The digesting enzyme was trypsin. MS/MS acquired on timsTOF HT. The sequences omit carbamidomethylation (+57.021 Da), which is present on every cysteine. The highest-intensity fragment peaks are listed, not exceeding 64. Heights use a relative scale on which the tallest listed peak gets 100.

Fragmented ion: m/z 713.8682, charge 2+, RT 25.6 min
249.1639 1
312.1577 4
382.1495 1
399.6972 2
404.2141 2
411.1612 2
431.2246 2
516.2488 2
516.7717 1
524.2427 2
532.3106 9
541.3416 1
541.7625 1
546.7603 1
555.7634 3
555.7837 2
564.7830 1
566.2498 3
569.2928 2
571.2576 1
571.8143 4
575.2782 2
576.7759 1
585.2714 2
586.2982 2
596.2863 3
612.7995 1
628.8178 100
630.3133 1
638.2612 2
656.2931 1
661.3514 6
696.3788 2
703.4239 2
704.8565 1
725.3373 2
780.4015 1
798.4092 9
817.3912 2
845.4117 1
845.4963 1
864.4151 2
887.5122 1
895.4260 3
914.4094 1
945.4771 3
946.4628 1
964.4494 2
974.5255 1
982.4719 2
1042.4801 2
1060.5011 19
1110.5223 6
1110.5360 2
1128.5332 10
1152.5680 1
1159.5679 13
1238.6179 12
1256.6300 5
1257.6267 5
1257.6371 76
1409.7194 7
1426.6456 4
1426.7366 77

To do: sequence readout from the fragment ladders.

Neutral precursor mass: 1425.722 Da, from m/z 713.8682 at charge 2+.

The y-ion series, read from the C-terminus, with a start of 19.018 (water plus a proton):
y(n) 404.2141: +385.1963 = unidentified residues
y(n) 532.3106: +128.0965 = K
y(n) 661.3514: +129.0408 = E
y(n) 798.4092: +137.0578 = H
y(n) 945.4771: +147.0679 = F
y(n) 1060.5011: +115.0240 = D
y(n) 1159.5679: +99.0668 = V
y(n) 1256.6300: +97.0621 = P
How far from the last y ion to MH+? 170.10 = a gap that could be A + V, or G + L/I

The b series is read from the N-terminus and starts from a proton (1.007):
b(n) 895.4260: +894.4187 = unidentified residues
b(n) 1152.5680: +257.1420 = a gap that could be E + K, or R + T
Taking water and the last b ion from MH+ leaves 256.15 = a gap that could be K + Q

From b 1152.5680, y 404.2141 and the neutral mass: 129.05 = E

The steps fix {170.10}PVDFHEKE{256.15}, where a mass stands for residues that they leave open.

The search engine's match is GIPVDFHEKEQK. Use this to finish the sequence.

170.10 Da is GI, whose residues add up to 170.106.
256.15 Da is QK, whose residues add up to 256.154.
Peptide mass: 1425.725 Da (calculated).

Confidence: secure
What each peak is: {"y(10)++": 628.8178, "parent": 1426.7366, "y(8)": 1060.5011, "y(9)": 1159.5679, "y(10)-H2O": 1238.6179, "y(4)": 532.3106, "y(6)": 798.4092, "y(5)": 661.3514, "y(10) M+1": 1257.6267, "y(10)": 1256.6300, "internal-PVD": 312.1577, "y(7)": 945.4771, "internal-PVDFH": 596.2863, "b(8)": 895.4260, "y(3)": 404.2141, "internal-HEKE": 524.2427, "parent-H2O++": 704.8565, "b(10)": 1152.5680, "y(6)-H2O": 780.4015}